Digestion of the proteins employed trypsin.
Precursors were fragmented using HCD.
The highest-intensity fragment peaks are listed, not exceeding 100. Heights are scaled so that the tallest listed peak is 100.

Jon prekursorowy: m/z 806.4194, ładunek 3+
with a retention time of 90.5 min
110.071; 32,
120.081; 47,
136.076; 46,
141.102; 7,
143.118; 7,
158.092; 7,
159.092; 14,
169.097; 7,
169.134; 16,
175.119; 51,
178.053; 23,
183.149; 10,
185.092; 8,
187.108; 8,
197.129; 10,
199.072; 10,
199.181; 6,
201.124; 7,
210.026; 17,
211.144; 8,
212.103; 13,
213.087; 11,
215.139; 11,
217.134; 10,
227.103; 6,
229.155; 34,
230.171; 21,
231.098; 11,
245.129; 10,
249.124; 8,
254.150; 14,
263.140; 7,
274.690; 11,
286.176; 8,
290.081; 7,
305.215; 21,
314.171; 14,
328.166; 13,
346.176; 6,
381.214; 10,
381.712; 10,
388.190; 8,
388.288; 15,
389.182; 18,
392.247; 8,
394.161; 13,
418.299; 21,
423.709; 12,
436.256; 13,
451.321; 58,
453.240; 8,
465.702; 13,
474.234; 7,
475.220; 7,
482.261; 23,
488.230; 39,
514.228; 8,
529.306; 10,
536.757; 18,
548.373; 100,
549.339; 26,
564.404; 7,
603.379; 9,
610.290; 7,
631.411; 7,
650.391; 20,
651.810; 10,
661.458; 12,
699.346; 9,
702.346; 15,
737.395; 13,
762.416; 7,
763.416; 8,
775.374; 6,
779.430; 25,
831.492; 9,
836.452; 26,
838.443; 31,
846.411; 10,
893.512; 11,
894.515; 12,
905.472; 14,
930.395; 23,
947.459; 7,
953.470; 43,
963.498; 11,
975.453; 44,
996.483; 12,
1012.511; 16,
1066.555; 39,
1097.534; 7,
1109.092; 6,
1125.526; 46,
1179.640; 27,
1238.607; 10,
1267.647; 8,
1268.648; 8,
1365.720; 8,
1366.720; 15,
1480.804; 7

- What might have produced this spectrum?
  1) (+304.21)-MITEGC(+57.02)EILLDTSQTFVR 0.99

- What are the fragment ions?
  * 175.119 = y1 +R
* 737.395 = y6
* 838.443 = y7 +T
* 953.470 = y8 +D
* 1066.555 = y9 +L
* 1179.640 = y10 +L
* 436.256 = b1 +(+304.21)-M
* 549.339 = b2 +I
* 650.391 = b3 +T
* 779.430 = b4 +E
* 836.452 = b5 +G
* 996.483 = b6 +C(+57.02)
* 1125.526 = b7 +E
* 1238.607 = b8 +I
* 158.092 = y1-NH3
* 1097.534 = a7
* 120.081 = imm F
* 305.215 = tag ion